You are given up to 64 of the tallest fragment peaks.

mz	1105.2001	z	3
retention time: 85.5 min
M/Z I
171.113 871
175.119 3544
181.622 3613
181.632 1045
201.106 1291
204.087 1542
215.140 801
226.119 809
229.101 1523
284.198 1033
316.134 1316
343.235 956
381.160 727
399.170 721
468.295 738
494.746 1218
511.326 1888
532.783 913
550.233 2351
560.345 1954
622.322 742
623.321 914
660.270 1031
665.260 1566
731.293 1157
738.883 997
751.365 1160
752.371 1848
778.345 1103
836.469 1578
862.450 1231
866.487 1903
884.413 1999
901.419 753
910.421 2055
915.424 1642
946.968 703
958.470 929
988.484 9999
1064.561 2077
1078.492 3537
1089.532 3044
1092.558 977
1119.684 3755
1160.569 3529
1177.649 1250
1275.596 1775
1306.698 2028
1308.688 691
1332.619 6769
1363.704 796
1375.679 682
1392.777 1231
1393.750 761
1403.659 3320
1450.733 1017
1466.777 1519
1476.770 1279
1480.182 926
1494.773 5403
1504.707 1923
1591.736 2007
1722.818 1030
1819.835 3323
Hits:
- LTPRPSPSPMIESTPMSTAGDATPLLDEMDR (99%)
Modified residues: none | Mass error: +3.3 ppm | Bond coverage: 19 of 30 | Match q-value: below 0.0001 | Precursor neutral mass: 3312.578 Da
Annotation: 988.484 = y(8); 1332.619 = y(12); 1494.773 = b(14); 175.119 = y(1); 1160.569 = y(10); 1819.835 = y(17); 1403.659 = y(13); 1089.532 = y(9); 550.233 = y(4); 1064.561 = b(10); 910.421 = y(17)++; 1306.698 = b(12); 1591.736 = y(15); 1504.707 = y(14); 1275.596 = y(11); 836.469 = b(8); 665.260 = y(5); 229.101 = int PM; 1466.777 = a(14); 316.134 = int SPM; 201.106 = int PM-CO; 1476.770 = b(14)-H2O; 1177.649 = b(11); 494.746 = y(8)++; 778.345 = y(6); 284.198 = a(3); 738.883 = b(14)-H2O++; 532.783 = b(10)++; 215.140 = b(2); 901.419 = y(17)-H2O++; 468.295 = b(4); 381.160 = y(6)-NH3++; 946.968 = b(18)-H2O++

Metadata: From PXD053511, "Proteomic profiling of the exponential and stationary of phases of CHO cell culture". Organism: Cricetulus griseus. Conditions of this sample: strain: CHO-K1GS (non-antibody producing); material: cell pellet; medium: CD FortiCHO with 4 mM L-glutamine; treatment: cycloheximide before harvest; dose: 100 µg/ml for 5 min; time: 96 h (exponential phase). Protease used: trypsin. For these measurements the instrument was Orbitrap Eclipse and fragmentation was done by HCD.